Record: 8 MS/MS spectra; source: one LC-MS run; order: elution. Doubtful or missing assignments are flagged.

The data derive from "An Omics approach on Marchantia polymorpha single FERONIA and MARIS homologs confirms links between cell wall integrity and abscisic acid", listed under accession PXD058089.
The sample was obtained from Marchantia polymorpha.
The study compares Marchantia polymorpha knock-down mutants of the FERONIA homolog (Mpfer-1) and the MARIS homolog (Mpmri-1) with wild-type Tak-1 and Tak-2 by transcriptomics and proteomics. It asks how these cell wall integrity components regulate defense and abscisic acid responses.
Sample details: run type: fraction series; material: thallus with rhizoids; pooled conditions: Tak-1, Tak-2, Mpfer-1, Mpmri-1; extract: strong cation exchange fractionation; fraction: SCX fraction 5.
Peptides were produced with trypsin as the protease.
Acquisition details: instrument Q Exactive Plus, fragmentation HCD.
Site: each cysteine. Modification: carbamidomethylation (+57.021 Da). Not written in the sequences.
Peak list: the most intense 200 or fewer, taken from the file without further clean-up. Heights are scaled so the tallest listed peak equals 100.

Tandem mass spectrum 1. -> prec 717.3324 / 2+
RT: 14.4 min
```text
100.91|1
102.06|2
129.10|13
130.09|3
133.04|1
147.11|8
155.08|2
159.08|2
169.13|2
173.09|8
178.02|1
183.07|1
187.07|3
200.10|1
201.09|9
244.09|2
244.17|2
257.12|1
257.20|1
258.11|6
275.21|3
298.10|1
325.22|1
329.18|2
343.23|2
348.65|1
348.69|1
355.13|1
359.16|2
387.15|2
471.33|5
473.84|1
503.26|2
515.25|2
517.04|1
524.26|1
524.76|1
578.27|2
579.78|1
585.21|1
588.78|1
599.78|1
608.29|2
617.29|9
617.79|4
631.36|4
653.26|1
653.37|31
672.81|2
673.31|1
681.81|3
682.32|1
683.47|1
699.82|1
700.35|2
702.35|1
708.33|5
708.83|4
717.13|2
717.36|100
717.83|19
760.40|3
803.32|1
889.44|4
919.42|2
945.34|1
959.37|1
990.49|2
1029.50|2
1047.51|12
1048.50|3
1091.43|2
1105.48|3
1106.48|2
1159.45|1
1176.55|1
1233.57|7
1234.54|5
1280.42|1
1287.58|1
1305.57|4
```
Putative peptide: unassigned

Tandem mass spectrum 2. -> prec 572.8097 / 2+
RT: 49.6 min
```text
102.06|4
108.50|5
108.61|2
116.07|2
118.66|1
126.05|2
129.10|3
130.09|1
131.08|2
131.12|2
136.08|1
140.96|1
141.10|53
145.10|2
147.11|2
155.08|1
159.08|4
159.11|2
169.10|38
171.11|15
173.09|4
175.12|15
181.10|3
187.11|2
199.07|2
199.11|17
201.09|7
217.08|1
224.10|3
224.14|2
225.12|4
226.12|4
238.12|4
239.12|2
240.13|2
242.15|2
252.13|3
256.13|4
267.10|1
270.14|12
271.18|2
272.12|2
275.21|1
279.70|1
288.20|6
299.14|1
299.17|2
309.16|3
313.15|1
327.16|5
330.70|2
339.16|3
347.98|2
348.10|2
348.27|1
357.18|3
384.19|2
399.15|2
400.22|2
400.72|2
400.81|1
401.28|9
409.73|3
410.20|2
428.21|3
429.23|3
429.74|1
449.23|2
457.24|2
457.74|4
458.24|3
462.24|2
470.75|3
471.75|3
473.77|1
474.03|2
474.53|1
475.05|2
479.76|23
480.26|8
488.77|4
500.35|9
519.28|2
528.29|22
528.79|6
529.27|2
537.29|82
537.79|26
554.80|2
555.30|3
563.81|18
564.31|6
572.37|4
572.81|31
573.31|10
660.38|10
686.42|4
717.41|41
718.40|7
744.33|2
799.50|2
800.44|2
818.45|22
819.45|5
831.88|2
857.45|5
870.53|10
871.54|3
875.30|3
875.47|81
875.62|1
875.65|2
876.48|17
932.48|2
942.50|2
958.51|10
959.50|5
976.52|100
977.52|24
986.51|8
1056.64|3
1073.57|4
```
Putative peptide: APTGTGCVLLR
Confidence in the match: almost certain
Modified residues: only the fixed ones | Bond coverage: 10 of 10
Annotated peaks: 976.52 y9, 537.29 y10++, 875.47 y8, 141.10 a2, 717.41 y6, 169.10 b2, 572.81 precursor++, 537.79 y10++ 13C, 977.52 y9 13C, 479.76 y9-H2O++, 528.29 y10-H2O++, 818.45 y7, 563.81 precursor-H2O++, 199.11 int(PT), 876.48 y8 13C, 175.12 y1, 171.11 int(PT-CO), 270.14 b3, 958.51 y9-H2O, 660.38 y5, 573.31 precursor++ 13C, 401.28 y3, 500.35 y4, 480.26 y9-H2O++ 13C, 718.40 y6 13C, 288.20 y2, 564.31 precursor-H2O++ 13C, 528.79 y10-H2O++ 13C, 327.16 b4, 959.50 y9-NH3, 819.45 y7 13C, 238.12 int(PTG-H2O), 1073.57 y10, 159.08 int(TG), 488.77 y9++, 256.13 int(PTG), 357.18 int(PTGT), 428.21 b5, 181.10 int(PT-H2O), 429.23 y8-H2O++, 309.16 b4-H2O, 252.13 b3-H2O, 409.73 y7++, 410.20 b5-H2O, 330.70 y5++, 131.08 int(TG-CO), 800.44 y7-H2O, 400.22 a5, 242.15 a3, 744.33 b8, 299.17 a4, 239.12 int(PTG-H2O) 13C, 271.18 y2-NH3, 429.74 y8-H2O++ 13C

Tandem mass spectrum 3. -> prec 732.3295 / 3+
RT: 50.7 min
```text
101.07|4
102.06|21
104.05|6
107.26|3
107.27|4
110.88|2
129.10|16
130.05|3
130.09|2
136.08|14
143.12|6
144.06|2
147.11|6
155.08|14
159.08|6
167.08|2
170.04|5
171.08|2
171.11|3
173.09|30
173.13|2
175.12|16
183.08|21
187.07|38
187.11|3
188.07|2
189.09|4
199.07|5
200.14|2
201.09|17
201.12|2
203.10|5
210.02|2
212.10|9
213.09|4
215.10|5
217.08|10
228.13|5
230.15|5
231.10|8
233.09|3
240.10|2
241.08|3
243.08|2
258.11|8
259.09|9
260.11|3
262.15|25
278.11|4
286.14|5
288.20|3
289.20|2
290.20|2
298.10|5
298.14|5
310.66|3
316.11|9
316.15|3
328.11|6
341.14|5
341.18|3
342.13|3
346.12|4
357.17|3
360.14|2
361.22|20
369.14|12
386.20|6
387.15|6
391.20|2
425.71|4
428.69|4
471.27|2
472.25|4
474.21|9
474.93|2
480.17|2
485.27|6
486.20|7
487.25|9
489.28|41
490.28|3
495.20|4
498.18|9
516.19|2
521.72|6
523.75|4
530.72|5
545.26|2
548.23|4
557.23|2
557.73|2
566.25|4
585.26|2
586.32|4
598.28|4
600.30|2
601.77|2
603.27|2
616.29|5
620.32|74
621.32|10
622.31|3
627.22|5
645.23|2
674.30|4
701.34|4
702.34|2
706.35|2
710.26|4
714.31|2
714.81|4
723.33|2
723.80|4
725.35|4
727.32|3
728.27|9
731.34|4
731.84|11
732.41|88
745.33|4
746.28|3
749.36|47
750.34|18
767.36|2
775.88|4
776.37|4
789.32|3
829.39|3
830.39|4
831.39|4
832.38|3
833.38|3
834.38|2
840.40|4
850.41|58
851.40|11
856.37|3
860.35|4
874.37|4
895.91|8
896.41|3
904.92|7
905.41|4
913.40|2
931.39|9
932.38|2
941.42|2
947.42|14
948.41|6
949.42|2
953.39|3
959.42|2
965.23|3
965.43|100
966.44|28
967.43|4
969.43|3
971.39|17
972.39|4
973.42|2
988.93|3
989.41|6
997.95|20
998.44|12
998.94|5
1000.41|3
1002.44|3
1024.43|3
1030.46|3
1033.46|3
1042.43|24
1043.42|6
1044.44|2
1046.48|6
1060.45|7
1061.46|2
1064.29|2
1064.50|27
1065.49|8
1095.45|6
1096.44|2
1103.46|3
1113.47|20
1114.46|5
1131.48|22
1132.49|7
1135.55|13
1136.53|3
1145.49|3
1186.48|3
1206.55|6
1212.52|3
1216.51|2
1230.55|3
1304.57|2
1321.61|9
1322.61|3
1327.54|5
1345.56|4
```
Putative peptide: EAGEEETKDAAVDTEMQVSR
Confidence in the match: almost certain
Modified residues: none | Bond coverage: 19 of 19
Annotated peaks: 965.43 y8, 620.32 y5, 850.41 y7, 749.36 y6, 489.28 y4, 187.07 int(GE), 173.09 a2, 966.44 y8 13C, 1064.50 y9, 262.15 y2, 1042.43 b10-H2O, 1131.48 b11, 102.06 a1, 183.08 b2-H2O, 361.22 y3, 1113.47 b11-H2O, 997.95 y18++, 971.39 b9-H2O, 201.09 b2, 175.12 y1, 947.42 y8-H2O, 1135.55 y10, 369.14 b4-H2O, 851.40 y7 13C, 621.32 y5 13C, 217.08 int(DT), 474.21 y8-H2O++, 259.09 int(EE), 728.27 b7-H2O, 498.18 b5-H2O, 1321.61 y12, 316.11 int(GEE), 231.10 int(ET), 258.11 b3, 895.91 y16-H2O++, 1060.45 b10, 486.20 b9-H2O++, 1132.49 b11 13C, 904.92 y16++, 143.12 int(AV-CO), 328.11 int(DTE-H2O), 989.41 b9, 386.20 int(KDAA), 387.15 b4, 159.08 int(GE-CO), 104.05 imm. M, 521.72 b10-H2O++, 1046.48 y9-H2O, 230.15 int(TK), 228.13 int(QV), 627.22 b6-H2O, 1327.54 b13-H2O, 203.10 int(ET-CO), 298.10 int(GEE-H2O), 215.10 int(VD), 199.07 int(DT-H2O), 530.72 b10++, 286.14 int(AVD), 725.35 y13++, 346.12 int(DTE), 213.09 int(ET-H2O), 472.25 y4-NH3, 775.88 y14++, 972.39 b9-H2O 13C, 425.71 y7++, 428.69 b8-H2O++, 776.37 y14++ 13C, 566.25 b11++, 101.07 imm. Q, 495.20 b9++, 1345.56 b13, 840.40 y15++, 714.81 b14-H2O++, 189.09 int(DT-CO), 874.37 b8, 523.75 y9-H2O++, 187.11 int(VS), 342.13 int(EET-H2O), 1212.52 b12-H2O, 1230.55 b12, 1322.61 y12 13C, 310.66 y5++, 490.28 y4 13C, 988.93 y18-H2O++, 241.08 int(EE-H2O), 746.28 b7, 171.11 int(AV), 260.11 int(MQ), 856.37 b8-H2O, 896.41 y16-H2O++ 13C, 1033.46 y19++, 357.17 int(DAAV), 969.43 y17++, 360.14 int(EET), 240.10 b3-H2O, 645.23 b6, 516.19 b5, 767.36 y14-NH3++, 1304.57 y12-NH3, 188.07 int(GE) 13C, 471.27 y4-H2O, 557.73 b11-NH3++, 557.23 b11-H2O++, 200.14 int(QV-CO)

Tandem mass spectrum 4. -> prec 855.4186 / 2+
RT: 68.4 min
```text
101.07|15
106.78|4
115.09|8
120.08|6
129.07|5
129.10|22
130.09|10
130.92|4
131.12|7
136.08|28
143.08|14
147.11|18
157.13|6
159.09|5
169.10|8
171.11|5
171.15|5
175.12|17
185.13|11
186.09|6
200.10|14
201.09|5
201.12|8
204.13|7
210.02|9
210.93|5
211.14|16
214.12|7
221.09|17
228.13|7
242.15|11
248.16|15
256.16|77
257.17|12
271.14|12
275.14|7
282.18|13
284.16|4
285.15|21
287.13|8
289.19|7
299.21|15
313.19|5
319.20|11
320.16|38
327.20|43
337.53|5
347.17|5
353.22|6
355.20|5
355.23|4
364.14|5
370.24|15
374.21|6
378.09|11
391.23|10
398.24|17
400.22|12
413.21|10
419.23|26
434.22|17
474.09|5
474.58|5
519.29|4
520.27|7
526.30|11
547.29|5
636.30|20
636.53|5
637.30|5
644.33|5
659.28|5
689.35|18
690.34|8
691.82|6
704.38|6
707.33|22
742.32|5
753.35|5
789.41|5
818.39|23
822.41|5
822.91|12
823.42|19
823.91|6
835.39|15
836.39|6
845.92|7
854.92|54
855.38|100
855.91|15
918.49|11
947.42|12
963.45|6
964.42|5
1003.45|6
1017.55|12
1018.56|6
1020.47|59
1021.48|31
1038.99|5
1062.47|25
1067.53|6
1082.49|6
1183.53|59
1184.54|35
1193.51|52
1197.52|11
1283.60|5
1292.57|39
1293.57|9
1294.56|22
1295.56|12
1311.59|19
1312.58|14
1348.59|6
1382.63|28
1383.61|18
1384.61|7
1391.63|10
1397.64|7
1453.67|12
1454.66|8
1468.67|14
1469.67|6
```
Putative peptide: LQASLDTYQSVEEAR
Confidence in the match: highly likely
Modified residues: none | Bond coverage: 8 of 14 | Protein: Uncharacterized protein (AXG93_903s1110, A0A176VZB9) | Position in protein: 823-837
Annotated peaks: 136.08 imm. Y, 818.39 y7, 175.12 y1, 101.07 imm. Q, 1468.67 y13, 400.22 b4, 242.15 b2, 1197.52 y10, 690.34 y6, 1397.64 y12, 1469.67 y13 13C, 963.45 y8-H2O, 1082.49 y9, 1003.45 b9-NH3, 313.19 b3, 964.42 y8-NH3

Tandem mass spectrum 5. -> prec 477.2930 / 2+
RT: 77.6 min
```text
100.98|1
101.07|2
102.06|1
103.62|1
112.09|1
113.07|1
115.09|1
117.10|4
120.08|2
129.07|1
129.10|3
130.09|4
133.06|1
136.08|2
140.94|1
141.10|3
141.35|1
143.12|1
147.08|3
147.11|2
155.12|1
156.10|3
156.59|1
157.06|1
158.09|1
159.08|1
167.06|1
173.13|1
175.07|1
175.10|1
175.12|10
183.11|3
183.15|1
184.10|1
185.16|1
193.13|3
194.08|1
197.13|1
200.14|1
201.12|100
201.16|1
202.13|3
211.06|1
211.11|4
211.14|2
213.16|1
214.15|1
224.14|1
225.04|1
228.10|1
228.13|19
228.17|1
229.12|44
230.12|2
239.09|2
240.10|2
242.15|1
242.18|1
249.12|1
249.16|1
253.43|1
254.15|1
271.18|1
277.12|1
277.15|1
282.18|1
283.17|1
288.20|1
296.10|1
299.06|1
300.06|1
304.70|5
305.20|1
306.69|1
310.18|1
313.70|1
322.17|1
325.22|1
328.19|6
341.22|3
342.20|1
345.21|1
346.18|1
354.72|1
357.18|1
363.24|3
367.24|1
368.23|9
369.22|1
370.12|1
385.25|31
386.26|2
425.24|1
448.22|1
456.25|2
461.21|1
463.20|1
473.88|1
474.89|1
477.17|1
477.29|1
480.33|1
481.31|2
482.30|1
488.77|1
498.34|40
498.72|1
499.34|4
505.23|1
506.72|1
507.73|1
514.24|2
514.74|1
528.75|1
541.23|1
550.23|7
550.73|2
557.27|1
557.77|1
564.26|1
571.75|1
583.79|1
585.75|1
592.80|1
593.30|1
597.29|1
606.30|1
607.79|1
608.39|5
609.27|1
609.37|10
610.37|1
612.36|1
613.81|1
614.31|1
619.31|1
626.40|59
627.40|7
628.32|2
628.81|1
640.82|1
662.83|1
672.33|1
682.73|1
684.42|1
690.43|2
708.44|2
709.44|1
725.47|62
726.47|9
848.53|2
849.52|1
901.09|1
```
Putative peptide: DIVQLPLR
Confidence in the match: almost certain
Modified residues: none | Bond coverage: 6 of 7
Annotated peaks: 201.12 a2, 725.47 y6, 626.40 y5, 229.12 b2, 498.34 y4, 385.25 y3, 228.13 int(VQ), 609.37 y5-NH3, 175.12 y1, 726.47 y6 13C, 368.23 y3-NH3, 627.40 y5 13C, 328.19 b3, 499.34 y4 13C, 211.11 b2-H2O, 202.13 a2 13C, 363.24 y6++, 341.22 int(IVQ), 386.26 y3 13C, 101.07 imm. Q, 481.31 y4-NH3, 708.44 y6-NH3, 211.14 int(LP), 456.25 b4, 230.12 b2 13C, 354.72 y6-NH3++, 185.16 int(IV-CO), 183.15 int(LP-CO), 214.15 int(QL-CO), 610.37 y5-NH3 13C, 242.15 int(QL), 271.18 y2-NH3, 288.20 y2, 313.70 y5++, 158.09 y1-NH3, 200.14 int(VQ-CO), 213.16 int(IV), 310.18 b3-H2O, 480.33 y4-H2O, 709.44 y6-NH3 13C, 112.09 imm. R-NH3

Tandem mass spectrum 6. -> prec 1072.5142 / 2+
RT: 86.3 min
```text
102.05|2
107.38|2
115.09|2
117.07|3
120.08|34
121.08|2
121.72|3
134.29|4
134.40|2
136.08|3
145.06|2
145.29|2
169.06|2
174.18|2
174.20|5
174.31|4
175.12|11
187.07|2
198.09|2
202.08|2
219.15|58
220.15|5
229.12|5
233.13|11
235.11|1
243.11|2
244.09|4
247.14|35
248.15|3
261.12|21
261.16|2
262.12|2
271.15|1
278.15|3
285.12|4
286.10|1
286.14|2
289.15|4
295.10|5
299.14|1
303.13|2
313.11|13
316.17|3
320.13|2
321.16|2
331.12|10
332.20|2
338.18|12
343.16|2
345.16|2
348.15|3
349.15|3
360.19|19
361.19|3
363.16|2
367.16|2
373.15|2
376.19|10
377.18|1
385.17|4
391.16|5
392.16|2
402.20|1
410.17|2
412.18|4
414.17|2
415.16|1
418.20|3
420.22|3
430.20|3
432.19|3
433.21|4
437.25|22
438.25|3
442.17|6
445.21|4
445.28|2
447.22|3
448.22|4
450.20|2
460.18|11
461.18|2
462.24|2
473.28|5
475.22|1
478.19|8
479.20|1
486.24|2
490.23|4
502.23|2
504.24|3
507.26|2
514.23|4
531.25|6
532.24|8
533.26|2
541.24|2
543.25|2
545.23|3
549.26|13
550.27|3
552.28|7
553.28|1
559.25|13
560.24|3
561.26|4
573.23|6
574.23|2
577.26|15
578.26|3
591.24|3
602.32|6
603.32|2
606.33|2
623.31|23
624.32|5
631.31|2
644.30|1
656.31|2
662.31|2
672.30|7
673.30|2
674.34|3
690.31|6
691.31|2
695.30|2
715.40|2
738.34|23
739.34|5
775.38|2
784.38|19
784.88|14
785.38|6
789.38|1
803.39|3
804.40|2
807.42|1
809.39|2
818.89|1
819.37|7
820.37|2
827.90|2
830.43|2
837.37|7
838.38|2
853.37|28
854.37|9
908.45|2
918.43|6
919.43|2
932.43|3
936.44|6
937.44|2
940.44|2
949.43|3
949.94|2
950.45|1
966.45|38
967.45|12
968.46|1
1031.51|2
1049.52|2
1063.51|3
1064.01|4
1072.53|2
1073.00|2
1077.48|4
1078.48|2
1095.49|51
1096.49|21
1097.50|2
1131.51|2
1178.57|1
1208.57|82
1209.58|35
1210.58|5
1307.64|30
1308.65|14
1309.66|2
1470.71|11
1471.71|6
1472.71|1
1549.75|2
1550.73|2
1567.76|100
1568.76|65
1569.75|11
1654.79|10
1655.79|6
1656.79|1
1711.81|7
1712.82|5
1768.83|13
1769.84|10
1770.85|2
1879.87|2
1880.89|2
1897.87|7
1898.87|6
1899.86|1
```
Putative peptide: FVEGGSPYVLELDDADVYR
Confidence in the match: almost certain
Modified residues: none | Bond coverage: 17 of 18 | Protein: AB hydrolase-1 domain-containing protein (AXG93_2818s1040, A0A176VXD8) | Position in protein: 277-295
Annotated peaks: 1567.76 y13, 1208.57 y10, 1568.76 y13 13C, 219.15 a2, 1095.49 y9, 966.45 y8, 247.14 b2, 1209.58 y10 13C, 120.08 imm. F, 1307.64 y11, 853.37 y7, 738.34 y6, 623.31 y5, 437.25 y3, 1096.49 y9 13C, 261.12 int(PY), 784.38 y13++, 360.19 int(PYV), 577.26 b6, 784.88 y13++ 13C, 1308.65 y11 13C, 549.26 a6, 559.25 b6-H2O, 1768.83 y16, 967.45 y8 13C, 338.18 y2, 233.13 int(PY-CO), 1569.75 y13 13C2, 1470.71 y12, 175.12 y1, 1654.79 y14, 1769.84 y16 13C, 331.12 int(EGGS), 376.19 b3, 854.37 y7 13C, 552.28 y4, 837.37 b8, 1897.87 y17, 819.37 b8-H2O, 1711.81 y15, 936.44 b9, 918.43 b9-H2O, 785.38 y13++ 13C2, 1471.71 y12 13C, 1655.79 y14 13C, 1898.87 y17 13C, 602.32 int(PYVLE), 739.34 y6 13C, 1712.82 y15 13C, 624.32 y5 13C, 473.28 int(PYVL), 220.15 a2 13C, 229.12 int(VE), 1210.58 y10 13C2, 490.23 b5, 1077.48 y9-H2O, 1064.01 precursor-H2O++ 13C, 244.09 int(EGG), 1063.51 precursor-H2O++, 348.15 int(SPY), 136.08 imm. Y, 447.22 int(SPYV), 361.19 int(PYV) 13C, 438.25 y3 13C, 550.27 a6 13C, 117.07 int(GS-CO), 949.43 y17++, 420.22 y3-NH3, 578.26 b6 13C, 248.15 b2 13C, 321.16 y2-NH3, 919.43 b9-H2O 13C, 656.31 b7-H2O, 827.90 y14++, 462.24 a5, 286.14 int(VEG), 1031.51 b10-H2O, 1049.52 b10, 1309.66 y11 13C2, 715.40 int(PYVLEL), 1549.75 y13-H2O, 202.08 int(GGS), 937.44 b9 13C, 775.38 y13-H2O++, 1078.48 y9-H2O 13C, 949.94 y17++ 13C, 838.38 b8 13C, 343.16 int(VEGG), 940.44 y17-H2O++, 1879.87 y17-H2O, 603.32 int(PYVLE) 13C, 262.12 int(PY) 13C, 1770.85 y16 13C2, 908.45 a9, 169.06 int(EG-H2O), 145.06 int(GS), 1097.50 y9 13C2, 121.08 imm. F 13C, 820.37 b8-H2O 13C, 187.07 int(EG), 809.39 a8, 1550.73 y13-NH3, 102.05 imm. E, 818.89 y14-H2O++, 553.28 y4 13C, 1656.79 y14 13C2, 299.14 int(GGSP), 1472.71 y12 13C2, 1899.86 y17 13C2, 1178.57 b11, 968.46 y8 13C2

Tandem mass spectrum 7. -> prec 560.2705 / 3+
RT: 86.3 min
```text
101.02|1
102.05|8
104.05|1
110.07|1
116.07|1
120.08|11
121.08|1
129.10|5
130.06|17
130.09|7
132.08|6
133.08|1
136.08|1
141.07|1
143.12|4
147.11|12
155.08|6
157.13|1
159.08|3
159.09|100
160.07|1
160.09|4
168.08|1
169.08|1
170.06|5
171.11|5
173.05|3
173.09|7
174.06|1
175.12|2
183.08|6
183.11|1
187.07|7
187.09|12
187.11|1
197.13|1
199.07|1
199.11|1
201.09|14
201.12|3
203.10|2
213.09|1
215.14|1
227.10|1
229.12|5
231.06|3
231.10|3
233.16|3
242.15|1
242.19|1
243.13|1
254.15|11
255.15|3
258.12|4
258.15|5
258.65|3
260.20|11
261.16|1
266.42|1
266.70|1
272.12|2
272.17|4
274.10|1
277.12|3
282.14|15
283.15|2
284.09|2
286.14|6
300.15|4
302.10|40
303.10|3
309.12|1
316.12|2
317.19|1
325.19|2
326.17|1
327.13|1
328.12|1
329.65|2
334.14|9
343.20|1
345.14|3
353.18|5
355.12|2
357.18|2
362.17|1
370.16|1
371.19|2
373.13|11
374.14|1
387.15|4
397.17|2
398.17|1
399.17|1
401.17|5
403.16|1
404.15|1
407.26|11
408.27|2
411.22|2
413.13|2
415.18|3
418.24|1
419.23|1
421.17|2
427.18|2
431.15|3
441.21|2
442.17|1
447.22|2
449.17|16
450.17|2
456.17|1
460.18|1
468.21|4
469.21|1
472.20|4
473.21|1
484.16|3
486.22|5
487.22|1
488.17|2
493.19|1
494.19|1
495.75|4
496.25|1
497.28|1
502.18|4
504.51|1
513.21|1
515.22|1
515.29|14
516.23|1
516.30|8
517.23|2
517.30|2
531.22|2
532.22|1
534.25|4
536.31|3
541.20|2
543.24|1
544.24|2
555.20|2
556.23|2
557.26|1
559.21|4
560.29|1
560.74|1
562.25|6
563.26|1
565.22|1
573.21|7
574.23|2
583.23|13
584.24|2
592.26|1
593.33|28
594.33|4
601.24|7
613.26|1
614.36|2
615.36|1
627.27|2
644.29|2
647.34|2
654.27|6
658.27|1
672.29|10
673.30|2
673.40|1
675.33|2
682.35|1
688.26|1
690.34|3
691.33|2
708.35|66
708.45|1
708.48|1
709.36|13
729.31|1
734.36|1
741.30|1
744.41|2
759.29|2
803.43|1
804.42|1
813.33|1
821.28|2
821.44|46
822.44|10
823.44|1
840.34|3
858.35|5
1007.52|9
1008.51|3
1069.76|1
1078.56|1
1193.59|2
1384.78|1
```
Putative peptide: EAVADDAWLDGEFIK
Confidence in the match: almost certain
Modified residues: none | Bond coverage: 13 of 14 | Protein: Malate dehydrogenase (AXG93_2557s1030, A0A176WUC7) | Position in protein: 209-223
Annotated peaks: 159.09 imm. W, 708.35 y6, 821.44 y7, 302.10 int(ADD), 593.33 y5, 449.17 int(DGEF), 282.14 b3-H2O, 201.09 b2, 709.36 y6 13C, 583.23 b6-H2O, 147.11 y1, 260.20 y2, 407.26 y3, 373.13 int(ADDA), 120.08 imm. F, 672.29 b7, 822.44 y7 13C, 1007.52 y8, 334.14 int(GEF), 102.05 a1, 601.24 b6, 173.09 a2, 130.09 y1-NH3, 187.07 int(AD), 654.27 b7-H2O, 286.14 int(VAD), 183.08 b2-H2O, 353.18 b4-H2O, 401.17 int(VADD), 129.10 y1-H2O, 171.11 int(AV), 229.12 int(LD), 486.22 b5, 858.35 b8, 594.33 y5 13C, 300.15 b3, 468.21 b5-H2O, 495.75 y8-NH3++, 258.12 int(AW), 160.09 imm. W 13C, 143.12 int(AV-CO), 201.12 int(LD-CO), 415.18 int(LDGE), 233.16 int(FI-CO), 277.12 int(EF), 840.34 b8-H2O, 231.06 int(DD), 536.31 y4, 690.34 y6-H2O, 303.10 int(ADD) 13C, 173.05 int(DG), 488.17 int(DDAW), 357.18 int(AVAD), 644.29 a7, 691.33 y6-NH3, 411.22 y7++, 371.19 b4, 283.15 b3-H2O 13C, 447.22 int(GEFI), 450.17 int(DGEF) 13C, 584.24 b6-H2O 13C, 408.27 y3 13C, 1193.59 y10, 803.43 y7-H2O, 261.16 int(FI), 1078.56 y9, 823.44 y7 13C2, 242.19 y2-H2O, 242.15 int(AVA), 343.20 a4, 804.42 y7-NH3, 374.14 int(ADDA) 13C, 496.25 y8-NH3++ 13C, 121.08 imm. F 13C, 469.21 b5-H2O 13C
Probable co-eluting peptide: TEFDVVLEEVPTAAR, 3+, precursor 559.29. Ions: 175.12 y1, 231.10 b2, 317.19 y3, 418.24 y4, 493.19 b4, 515.29 y5, 592.26 b5, 614.36 y6

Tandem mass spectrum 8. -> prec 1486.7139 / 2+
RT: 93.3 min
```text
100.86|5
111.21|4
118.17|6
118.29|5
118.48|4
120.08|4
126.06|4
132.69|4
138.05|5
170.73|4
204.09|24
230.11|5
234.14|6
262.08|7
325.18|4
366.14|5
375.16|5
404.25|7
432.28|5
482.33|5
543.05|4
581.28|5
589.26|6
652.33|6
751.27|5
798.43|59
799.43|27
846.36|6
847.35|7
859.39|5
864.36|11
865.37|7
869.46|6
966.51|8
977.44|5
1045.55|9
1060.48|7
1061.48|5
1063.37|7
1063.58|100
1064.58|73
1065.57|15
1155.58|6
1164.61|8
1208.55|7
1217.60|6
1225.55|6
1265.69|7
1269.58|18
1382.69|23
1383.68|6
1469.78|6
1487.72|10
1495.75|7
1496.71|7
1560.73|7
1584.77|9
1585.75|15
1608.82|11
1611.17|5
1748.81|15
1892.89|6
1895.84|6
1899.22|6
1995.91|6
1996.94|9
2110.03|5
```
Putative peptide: IGSSNEEFLTFYGDFTTPPAPGPDTAIK
Confidence in the match: highly likely
Modified residues: none | Bond coverage: 11 of 27
Annotated peaks: 1063.58 y11, 1064.58 y11 13C, 798.43 y8, 799.43 y8 13C, 1065.57 y11 13C2, 864.36 b8, 1584.77 y16, 1045.55 y11-H2O, 966.51 y10, 1164.61 y12, 847.35 b8-NH3, 1265.69 y13, 865.37 b8 13C, 1208.55 b11-NH3, 1060.48 b10-H2O, 869.46 y9, 1225.55 b11, 846.36 b8-H2O, 977.44 b9, 432.28 y4, 1061.48 b10-H2O 13C, 120.08 imm. F